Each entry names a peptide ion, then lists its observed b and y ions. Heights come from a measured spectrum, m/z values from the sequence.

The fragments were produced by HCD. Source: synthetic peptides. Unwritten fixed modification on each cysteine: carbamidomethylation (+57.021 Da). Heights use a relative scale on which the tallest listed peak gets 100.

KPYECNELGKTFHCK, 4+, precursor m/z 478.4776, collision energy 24
147.113, 7 y1+
222.605, 2 y3++
226.155, 11 b2+
259.634, 2 b4++
307.143, 8 y2+
330.845, 5 y8+++
339.649, 4 b5++
346.663, 3 y5++
389.218, 9 b3+
396.671, 3 b6++
410.710, 4 y6++
411.873, 2 y10+++
439.221, 79 y7++
444.202, 8 y3+
461.192, 17 b7++
465.217, 7 y11+++
495.763, 100 y8++
517.734, 2 b8++
518.261, 24 b4+
560.284, 30 y9++
562.585, 7 y13+++
588.933, 6 b14+++
591.271, 6 y4+
594.936, 32 y14+++
617.306, 30 y10++
660.816, 13 b11++
678.292, 14 b5+
692.318, 13 y5+
697.321, 3 y11++
792.334, 15 b6+
843.374, 3 y13++
877.435, 2 y7+
921.377, 12 b7+

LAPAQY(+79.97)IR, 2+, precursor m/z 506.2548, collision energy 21
185.128, 3 b2+
414.194, 100 y6++
449.713, 4 y7++
659.291, 2 y4+
730.328, 1 y5+
827.381, 8 y6+

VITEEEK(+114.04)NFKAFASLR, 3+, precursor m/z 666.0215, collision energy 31
175.119, 4 y1+
213.160, 15 b2+
288.203, 1 y2+
314.207, 3 b3+
375.235, 3 y3+
446.272, 6 y4+
527.296, 2 y9++
593.341, 8 y5+
648.365, 9 y10++
664.378, 16 y6+
666.843, 2 b10++
712.886, 9 y11++
777.407, 23 y12++
792.473, 6 y7+
841.928, 19 y13++
892.452, 100 y14++
939.541, 4 y8+
948.994, 7 y15++
1053.584, 7 y9+
1295.722, 1 y10+